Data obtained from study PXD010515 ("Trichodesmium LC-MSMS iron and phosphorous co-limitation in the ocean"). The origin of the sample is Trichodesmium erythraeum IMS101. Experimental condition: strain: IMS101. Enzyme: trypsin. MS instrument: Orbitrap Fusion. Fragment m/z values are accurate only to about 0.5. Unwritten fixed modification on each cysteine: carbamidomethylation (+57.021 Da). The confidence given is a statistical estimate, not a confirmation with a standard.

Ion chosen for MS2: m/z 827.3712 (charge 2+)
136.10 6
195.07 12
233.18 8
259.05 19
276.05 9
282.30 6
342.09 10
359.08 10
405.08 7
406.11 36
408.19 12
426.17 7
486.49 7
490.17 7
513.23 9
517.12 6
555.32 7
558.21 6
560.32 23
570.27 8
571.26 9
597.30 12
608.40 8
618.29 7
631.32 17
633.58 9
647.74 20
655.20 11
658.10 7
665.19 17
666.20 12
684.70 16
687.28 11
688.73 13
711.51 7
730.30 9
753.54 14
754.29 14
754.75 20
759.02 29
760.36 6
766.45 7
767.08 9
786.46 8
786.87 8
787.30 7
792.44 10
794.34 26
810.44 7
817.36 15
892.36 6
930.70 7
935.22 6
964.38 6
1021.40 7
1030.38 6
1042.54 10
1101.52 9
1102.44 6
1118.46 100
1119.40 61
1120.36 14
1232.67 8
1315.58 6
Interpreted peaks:
  631.32 y5+
  760.36 y6+ +E
  817.36 y7+ +G
  964.38 y8+ +F
  1021.40 y9+ +G
  1118.46 y10+ +P
  276.05 b2+ +QM(+15.99)
  1101.52 y10-NH3+
  259.05 b2-NH3+
  405.08 b3-H2O+
  406.11 b3-NH3+
  1102.44 y10-NH3+ isotope
  1119.40 y10+ isotope
Suggested sequence: QM(+15.99)M(+15.99)LPGFGEEAQQR
Confidence: very high
Modifications: oxidation on M2 and oxidation on M3 | Precursor mass error: -0.5 ppm | Explained intensity: 36% | Measured neutral mass: 1652.728 Da